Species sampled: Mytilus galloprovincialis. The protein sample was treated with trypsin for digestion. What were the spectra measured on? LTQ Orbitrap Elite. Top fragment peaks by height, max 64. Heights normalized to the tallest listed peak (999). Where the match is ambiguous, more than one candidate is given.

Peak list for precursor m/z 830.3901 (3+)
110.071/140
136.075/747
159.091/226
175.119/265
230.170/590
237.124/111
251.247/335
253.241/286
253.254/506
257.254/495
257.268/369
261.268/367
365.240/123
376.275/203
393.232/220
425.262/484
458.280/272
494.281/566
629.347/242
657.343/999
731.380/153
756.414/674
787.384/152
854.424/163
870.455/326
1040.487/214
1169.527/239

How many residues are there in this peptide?
The peptide is 18 residues long.

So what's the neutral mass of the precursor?
M = (m/z − 1.00728) × 3 = 2488.148 Da.

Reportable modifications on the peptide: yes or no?
Yes (a TMT 6/10/11-plex tag on the N-terminus).

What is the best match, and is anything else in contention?
[TMT6plex]-YTYVNADTYEGEWQDHLR, firm, 99%

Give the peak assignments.
110.071 imm H | 136.075 imm Y | 159.091 imm W | 175.119 y1 | 230.170 tag ion | 365.240 a1 | 393.232 b1 | 425.262 y3 | 494.281 b2 | 629.347 a3 | 657.343 b3 | 756.414 b4 | 854.424 y6 | 870.455 b5 | 1040.487 y8 | 1169.527 y9

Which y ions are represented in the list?
y1, y3, y6, y8 and y9.

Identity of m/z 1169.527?
The annotation at m/z 1169.527 is y9, which stands for the last 9 residues (EGEWQDHLR), charge 1+.

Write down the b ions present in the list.
b1, b2, b3, b4 and b5.

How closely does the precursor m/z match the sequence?
-0.5 ppm, based on a calculated m/z of 830.3905.